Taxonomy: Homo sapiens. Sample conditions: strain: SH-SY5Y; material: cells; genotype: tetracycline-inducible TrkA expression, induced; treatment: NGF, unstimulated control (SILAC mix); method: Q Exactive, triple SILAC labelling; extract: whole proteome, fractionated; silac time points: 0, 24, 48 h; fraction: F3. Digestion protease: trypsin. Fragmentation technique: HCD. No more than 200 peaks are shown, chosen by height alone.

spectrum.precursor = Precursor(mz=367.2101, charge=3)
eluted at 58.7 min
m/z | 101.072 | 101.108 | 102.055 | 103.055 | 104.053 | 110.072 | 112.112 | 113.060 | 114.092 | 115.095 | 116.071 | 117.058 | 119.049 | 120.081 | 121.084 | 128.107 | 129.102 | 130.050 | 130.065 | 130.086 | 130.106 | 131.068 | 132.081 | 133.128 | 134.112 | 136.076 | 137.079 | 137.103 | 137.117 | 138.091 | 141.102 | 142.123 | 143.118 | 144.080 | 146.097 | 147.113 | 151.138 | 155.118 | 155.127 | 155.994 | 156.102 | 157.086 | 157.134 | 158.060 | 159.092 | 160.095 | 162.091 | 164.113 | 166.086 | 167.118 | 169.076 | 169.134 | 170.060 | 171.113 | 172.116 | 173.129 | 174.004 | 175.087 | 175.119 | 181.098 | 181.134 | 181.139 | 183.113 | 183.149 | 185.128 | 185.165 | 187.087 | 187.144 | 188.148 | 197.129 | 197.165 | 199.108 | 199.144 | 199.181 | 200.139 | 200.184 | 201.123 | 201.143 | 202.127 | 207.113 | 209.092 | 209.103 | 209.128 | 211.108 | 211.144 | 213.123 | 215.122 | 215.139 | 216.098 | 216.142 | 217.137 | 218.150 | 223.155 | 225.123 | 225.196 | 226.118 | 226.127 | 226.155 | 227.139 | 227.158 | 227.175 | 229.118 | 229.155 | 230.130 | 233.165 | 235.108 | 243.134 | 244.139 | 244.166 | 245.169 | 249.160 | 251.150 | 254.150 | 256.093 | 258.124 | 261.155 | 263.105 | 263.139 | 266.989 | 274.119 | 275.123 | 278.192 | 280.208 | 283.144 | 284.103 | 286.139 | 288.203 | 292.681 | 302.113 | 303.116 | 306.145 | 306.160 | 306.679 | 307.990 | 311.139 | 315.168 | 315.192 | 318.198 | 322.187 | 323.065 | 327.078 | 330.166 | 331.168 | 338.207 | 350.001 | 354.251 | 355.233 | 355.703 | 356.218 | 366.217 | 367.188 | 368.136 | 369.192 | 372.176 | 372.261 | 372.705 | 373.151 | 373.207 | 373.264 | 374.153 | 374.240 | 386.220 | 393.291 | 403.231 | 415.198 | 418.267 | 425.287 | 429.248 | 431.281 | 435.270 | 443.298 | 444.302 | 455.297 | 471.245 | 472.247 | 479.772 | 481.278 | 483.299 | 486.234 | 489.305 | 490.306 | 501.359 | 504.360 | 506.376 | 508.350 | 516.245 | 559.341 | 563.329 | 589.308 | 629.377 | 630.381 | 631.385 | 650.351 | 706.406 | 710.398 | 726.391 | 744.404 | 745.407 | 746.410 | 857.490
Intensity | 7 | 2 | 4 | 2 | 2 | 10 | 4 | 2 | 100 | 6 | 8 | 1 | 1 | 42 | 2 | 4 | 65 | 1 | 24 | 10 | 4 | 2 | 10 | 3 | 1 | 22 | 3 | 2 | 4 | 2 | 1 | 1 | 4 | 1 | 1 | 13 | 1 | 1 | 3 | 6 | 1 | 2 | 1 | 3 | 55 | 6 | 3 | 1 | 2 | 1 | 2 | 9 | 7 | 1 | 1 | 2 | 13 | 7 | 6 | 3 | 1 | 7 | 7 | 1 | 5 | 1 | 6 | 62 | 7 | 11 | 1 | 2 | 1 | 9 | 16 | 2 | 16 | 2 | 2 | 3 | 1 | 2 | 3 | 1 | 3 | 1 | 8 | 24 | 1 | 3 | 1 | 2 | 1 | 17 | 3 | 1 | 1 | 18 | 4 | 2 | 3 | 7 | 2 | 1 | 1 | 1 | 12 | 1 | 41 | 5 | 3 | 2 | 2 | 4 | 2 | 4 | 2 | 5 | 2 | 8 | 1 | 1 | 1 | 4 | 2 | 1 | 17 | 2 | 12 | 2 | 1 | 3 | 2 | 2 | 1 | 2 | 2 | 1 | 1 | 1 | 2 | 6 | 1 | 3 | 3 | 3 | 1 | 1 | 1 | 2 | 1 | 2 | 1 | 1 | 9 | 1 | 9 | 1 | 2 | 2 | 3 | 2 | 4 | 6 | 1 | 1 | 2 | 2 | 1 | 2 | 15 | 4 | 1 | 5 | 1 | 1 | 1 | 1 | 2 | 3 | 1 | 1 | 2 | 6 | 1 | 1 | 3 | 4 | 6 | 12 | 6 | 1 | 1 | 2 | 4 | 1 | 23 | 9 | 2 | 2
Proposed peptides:
1. [Acetyl]-VTLDWAKPK (firm, 99%)
Mods: acetylation on the N-terminus; Monoisotopic mass: 1098.6073 Da; Precursor mass error: +1.0 ppm; Intensity explained: 46%; Neutral mass: 1098.608 Da; Stretches of unproven order: none
Annotated peaks: 114.09 a1, 129.10 y1-18, 159.09 immonium W, 244.17 y2, 215.14 a2, 744.40 y6, 226.16 y2-18, 225.12 b2-18, 443.30 y4, 147.11 y1, 243.13 b2, 629.38 y5, 130.09 y1-17, 745.41 y6+i, 372.26 y3, 373.15 DWA internal, 160.10 immonium W+i, 330.17 TLD internal, 115.10 a1+i, 630.38 y5+i, 245.17 y2+i, 471.25 b4, 227.14 y2-17, 444.30 y4+i, 338.21 b3-18, 354.25 y3-18, 216.14 a2+i, 746.41 y6+2i, 306.68 y5-17(2+), 227.16 y2-18+i, 386.22 WAK internal, 315.19 y5(2+), 486.23 LDWA internal, 857.49 y7, 429.25 y7(2+), 101.11 immonium K, 374.15 DWA internal+i, 425.29 y4-18, 726.39 y6-18, 244.14 b2+i, 415.20 LDW internal, 355.23 y3-17, 479.77 y8(2+), 631.39 y5+2i, 226.13 b2-18+i, 372.71 y6(2+), 516.25 TLDW internal, 356.22 b3, 472.25 b4+i, 331.17 TLD internal+i